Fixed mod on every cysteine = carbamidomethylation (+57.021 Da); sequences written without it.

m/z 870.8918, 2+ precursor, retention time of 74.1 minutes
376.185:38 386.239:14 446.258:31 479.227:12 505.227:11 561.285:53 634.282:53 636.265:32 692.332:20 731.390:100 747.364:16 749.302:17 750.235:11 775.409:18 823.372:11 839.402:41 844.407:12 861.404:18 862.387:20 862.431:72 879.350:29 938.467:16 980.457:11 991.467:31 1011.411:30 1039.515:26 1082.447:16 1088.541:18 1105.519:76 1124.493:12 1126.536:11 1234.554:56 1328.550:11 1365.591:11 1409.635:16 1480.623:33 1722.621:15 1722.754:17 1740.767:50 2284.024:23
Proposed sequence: LFDMENEMGIDAVEK
Reliability: confident
Next best: -
Theoretical neutral mass: 1739.7746 Da; Error: -3.2 ppm; Bond coverage: 9 of 14; Neutral mass: 1739.769 Da
Peaks accounted for:
376.185 → b3
446.258 → y4
561.285 → y5
636.265 → b5
731.390 → y7
862.431 → y8
879.350 → b7
991.467 → y9
1105.519 → y10
1234.554 → y11
1365.591 → y12
1480.623 → y13
1740.767 → prec

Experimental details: The study characterises the proteome of rainbow trout coelomic fluid and looks for proteins that explain why salmonid eggs stay viable after ovulation. Coelomic fluid from three salmonid species was compared with ovarian fluid from non-salmonid fishes. Rainbow trout coelomic fluid was also fractionated by gel filtration and anion exchange, and the fractions that preserved egg viability were analysed. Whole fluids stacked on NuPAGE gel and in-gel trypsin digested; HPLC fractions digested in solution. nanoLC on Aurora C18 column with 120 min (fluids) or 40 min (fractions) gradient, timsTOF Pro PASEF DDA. Digested with trypsin. Acquisition instrument: timsTOF Pro.